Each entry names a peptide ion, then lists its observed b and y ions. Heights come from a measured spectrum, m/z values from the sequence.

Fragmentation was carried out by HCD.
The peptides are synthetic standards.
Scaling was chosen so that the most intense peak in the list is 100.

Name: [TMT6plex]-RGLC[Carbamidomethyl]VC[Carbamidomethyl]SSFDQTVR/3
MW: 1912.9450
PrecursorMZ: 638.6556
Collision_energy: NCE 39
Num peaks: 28
175.119 89 y1
193.639 6 b1²⁺
222.150 10 b2²⁺
274.187 14 y2
278.692 8 b3²⁺
358.707 60 b4²⁺
375.235 14 y3
386.271 7 b1
408.242 15 b5²⁺
488.257 39 b6²⁺
503.294 100 y4
531.773 25 b7²⁺
556.377 15 b3
575.289 32 b8²⁺
618.321 36 y5
648.823 10 b9²⁺
706.337 92 b10²⁺
716.407 8 b4
765.389 27 y6
815.476 7 b5
820.890 2 b12²⁺
852.421 29 y7
870.424 4 b13²⁺
939.453 39 y8
1099.484 20 y9
1149.571 3 b8
1198.552 5 y10
1358.583 2 y11

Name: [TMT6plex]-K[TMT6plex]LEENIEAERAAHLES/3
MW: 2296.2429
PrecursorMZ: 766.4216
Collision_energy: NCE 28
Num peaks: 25
294.218 12 b1²⁺
348.177 19 y3
350.760 12 b2²⁺
392.209 6 y7²⁺
415.281 62 b3²⁺
479.802 56 b4²⁺
485.235 31 y4
536.824 69 b5²⁺
556.770 6 y10²⁺
587.428 12 b1
593.366 100 b6²⁺
657.887 75 b7²⁺
670.334 12 y12²⁺
693.406 19 b8²⁺
757.927 37 b9²⁺
783.411 19 y7
835.978 19 b10²⁺
871.496 12 b11²⁺
907.015 56 b12²⁺
912.453 12 y8
975.544 75 b13²⁺
983.490 25 y9
1032.086 19 b14²⁺
1112.533 31 y10
1339.660 12 y12

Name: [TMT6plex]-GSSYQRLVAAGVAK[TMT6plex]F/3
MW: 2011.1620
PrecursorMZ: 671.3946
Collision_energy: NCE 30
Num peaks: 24
166.086 10 y1
287.192 10 b1
374.224 7 b2
454.743 100 b6²⁺
461.256 12 b3
511.285 26 b7²⁺
523.344 41 y2
560.819 24 b8²⁺
594.381 60 y3
596.338 37 b9²⁺
624.319 27 b4
630.903 7 y10²⁺
631.856 39 b10²⁺
660.367 29 b11²⁺
693.450 12 y4
709.901 33 b12²⁺
745.420 13 b13²⁺
750.471 66 y5
752.378 10 b5
819.980 7 y13²⁺
821.508 34 y6
863.496 10 y14²⁺
991.614 12 y8
1104.698 21 y9

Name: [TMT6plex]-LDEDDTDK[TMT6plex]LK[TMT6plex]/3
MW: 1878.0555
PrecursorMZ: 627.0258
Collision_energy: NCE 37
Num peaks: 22
343.254 19 b1
376.276 40 y1
423.812 100 y3²⁺
458.281 46 b2
481.326 7 y4²⁺
489.360 22 y2
531.850 67 y5²⁺
587.324 11 b3
589.363 39 y6²⁺
646.877 10 y7²⁺
695.859 17 b8²⁺
702.351 37 b4
711.398 27 y8²⁺
752.401 8 b9²⁺
768.911 27 y9²⁺
817.378 50 b5
846.618 4 y3
918.425 4 b6
961.645 2 y4
1033.452 45 b7
1062.692 2 y5
1177.719 1 y6

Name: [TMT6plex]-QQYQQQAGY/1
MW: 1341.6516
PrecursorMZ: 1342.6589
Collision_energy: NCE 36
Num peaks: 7
358.229 73 b1
486.287 100 b2
649.351 47 b3
777.409 62 b4
905.468 41 b5
1033.526 28 b6
1104.564 6 b7

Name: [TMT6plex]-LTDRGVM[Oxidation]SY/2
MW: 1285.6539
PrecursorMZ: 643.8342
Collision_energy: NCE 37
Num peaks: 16
182.081 47 y1
269.113 47 y2
343.254 36 b1
358.219 36 b4²⁺
386.729 14 b5²⁺
416.149 9 y3
436.264 19 b6²⁺
444.302 15 b2
509.781 15 b7²⁺
553.297 14 b8²⁺
559.329 100 b3
715.430 6 b4
728.340 19 y6
772.451 4 b5
871.520 9 b6
944.414 14 y8

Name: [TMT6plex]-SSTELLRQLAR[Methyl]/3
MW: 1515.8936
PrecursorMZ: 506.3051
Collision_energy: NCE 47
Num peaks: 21
189.135 100 y1
260.172 16 y2
317.202 15 b1
329.211 2 y5²⁺
373.256 18 y3
385.753 3 y6²⁺
404.234 23 b2
442.295 13 y7²⁺
501.314 29 y4
505.282 38 b3
506.817 3 y8²⁺
508.801 15 b7²⁺
557.341 2 y9²⁺
572.830 7 b8²⁺
600.857 3 y10²⁺
629.372 4 b9²⁺
634.325 82 b4
664.890 2 b10²⁺
747.409 19 b5
860.493 5 b6
1144.652 2 b8

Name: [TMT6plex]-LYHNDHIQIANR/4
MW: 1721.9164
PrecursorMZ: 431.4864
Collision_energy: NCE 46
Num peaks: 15
175.119 74 y1
289.162 9 y2
322.192 12 b3²⁺
343.254 100 b1
360.199 38 y3
379.213 18 b4²⁺
436.727 26 b5²⁺
473.283 28 y4
505.256 4 b6²⁺
506.318 84 b2
601.342 15 y5
643.377 14 b3
714.426 7 y6
757.419 10 b4
872.446 24 b5

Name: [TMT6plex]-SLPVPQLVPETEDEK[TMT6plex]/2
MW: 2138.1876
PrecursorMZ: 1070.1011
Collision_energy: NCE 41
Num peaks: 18
317.202 83 b1
376.276 24 y1
430.286 100 b2
505.318 44 y2
527.339 28 b3
620.345 13 y3
626.407 53 b4
723.460 1 b5
749.388 6 y4
850.436 12 y5
851.519 12 b6
964.603 9 b7
979.478 2 y6
1063.671 5 b8
1076.531 75 y7
1175.599 9 y8
1288.683 5 y9
1513.795 10 y11

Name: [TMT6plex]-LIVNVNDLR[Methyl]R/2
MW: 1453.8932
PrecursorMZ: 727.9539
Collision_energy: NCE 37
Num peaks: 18
175.119 100 y1
343.254 94 b1
456.338 70 b2
458.320 35 y3
555.407 37 b3
556.830 4 y9²⁺
573.347 3 y4
640.898 39 b9²⁺
669.450 36 b4
687.390 5 y5
768.518 18 b5
882.561 9 b6
900.501 3 y7
997.588 71 b7
999.569 5 y8
1110.672 12 b8
1112.653 6 y9
1280.789 19 b9

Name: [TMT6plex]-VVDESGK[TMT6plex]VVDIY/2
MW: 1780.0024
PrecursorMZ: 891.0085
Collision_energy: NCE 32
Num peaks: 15
329.239 9 b1
428.307 4 b2
543.334 13 b3
587.348 9 b7²⁺
636.882 13 b8²⁺
672.377 5 b4
686.416 14 b9²⁺
743.930 100 b10²⁺
759.409 2 b5
800.472 18 b11²⁺
1022.608 2 y7
1109.640 3 y8
1238.683 6 y9
1353.710 4 y10
1452.778 6 y11

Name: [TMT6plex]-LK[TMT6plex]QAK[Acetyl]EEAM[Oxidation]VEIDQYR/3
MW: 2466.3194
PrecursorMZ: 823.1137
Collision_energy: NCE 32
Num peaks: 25
175.119 22 y1
338.182 7 y2
343.254 11 b1
350.760 12 b2²⁺
414.789 14 b3²⁺
450.308 22 b4²⁺
466.241 79 y3
535.360 62 b5²⁺
581.268 19 y4
599.882 66 b6²⁺
664.403 98 b7²⁺
694.352 27 y5
699.922 87 b8²⁺
773.439 65 b9²⁺
822.973 100 b10²⁺
828.571 6 b3
887.495 24 b11²⁺
899.608 6 b4
922.463 29 y7
944.037 5 b12²⁺
1001.550 18 b13²⁺
1069.498 8 y8
1069.713 6 b5
1140.535 7 y9
1147.111 8 b15²⁺

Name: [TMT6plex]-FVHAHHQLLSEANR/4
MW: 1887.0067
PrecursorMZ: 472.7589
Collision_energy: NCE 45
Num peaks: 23
175.119 70 y1
289.162 14 y2
307.187 31 b3²⁺
320.178 6 b6³⁺
342.705 7 b4²⁺
360.199 68 y3
362.865 12 b7³⁺
377.239 93 b1
411.235 40 b5²⁺
467.265 1 b10³⁺
476.307 100 b2
479.764 29 b6²⁺
489.242 23 y4
543.793 20 b7²⁺
576.274 77 y5
600.335 2 b8²⁺
613.366 71 b3
684.403 78 b4
689.358 21 y6
802.442 6 y7
821.462 35 b5
930.500 2 y8
958.521 1 b6